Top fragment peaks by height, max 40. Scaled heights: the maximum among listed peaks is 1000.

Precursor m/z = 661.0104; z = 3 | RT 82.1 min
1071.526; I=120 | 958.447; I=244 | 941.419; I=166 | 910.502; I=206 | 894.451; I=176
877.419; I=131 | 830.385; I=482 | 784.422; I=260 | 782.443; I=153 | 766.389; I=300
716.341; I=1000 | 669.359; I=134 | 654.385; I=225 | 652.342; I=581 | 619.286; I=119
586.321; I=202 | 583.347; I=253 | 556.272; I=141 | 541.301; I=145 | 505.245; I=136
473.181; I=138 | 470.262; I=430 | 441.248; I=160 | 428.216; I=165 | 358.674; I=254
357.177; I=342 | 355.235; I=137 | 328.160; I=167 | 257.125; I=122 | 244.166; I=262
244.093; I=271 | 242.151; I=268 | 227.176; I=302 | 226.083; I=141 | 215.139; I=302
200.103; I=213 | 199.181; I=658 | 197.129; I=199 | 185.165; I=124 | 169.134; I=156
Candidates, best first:
1. ILQDIAQQLQNPNNM(+15.99)PK, probability 99%
Theoretical neutral mass: 1980.0099 Da
Mass error: -0.2 ppm
Matched intensity: 81%
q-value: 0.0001
Measured neutral mass: 1980.009 Da
Peak assignments: 199.181 -> a2 | 200.103 -> int AQ | 227.176 -> b2 | 242.151 -> int LQ | 244.093 -> int QD | 244.166 -> y2 | 257.125 -> int QQ | 328.160 -> int AQQ | 355.235 -> b3 | 357.177 -> int LQD | 358.674 -> y6^2 | 428.216 -> int QDIA | 441.248 -> y4-CH4SO | 470.262 -> b4 | 473.181 -> int PNNM(+15.99) | 505.245 -> y4 | 583.347 -> b5 | 619.286 -> y5 | 652.342 -> y6-CH4SO | 654.385 -> b6 | 716.341 -> y6 | 766.389 -> y7-CH4SO | 782.443 -> b7 | 830.385 -> y7 | 894.451 -> y8-CH4SO | 910.502 -> b8 | 941.419 -> y8-NH3 | 958.447 -> y8 | 1071.526 -> y9

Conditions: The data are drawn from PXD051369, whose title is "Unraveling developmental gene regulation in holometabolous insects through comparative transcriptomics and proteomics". Material from Bombyx mori was analysed. The sample: material: whole animal; time: egg, freshly laid (white); stage: egg. Digestion enzyme: trypsin. These are HCD spectra acquired on Orbitrap Exploris 480.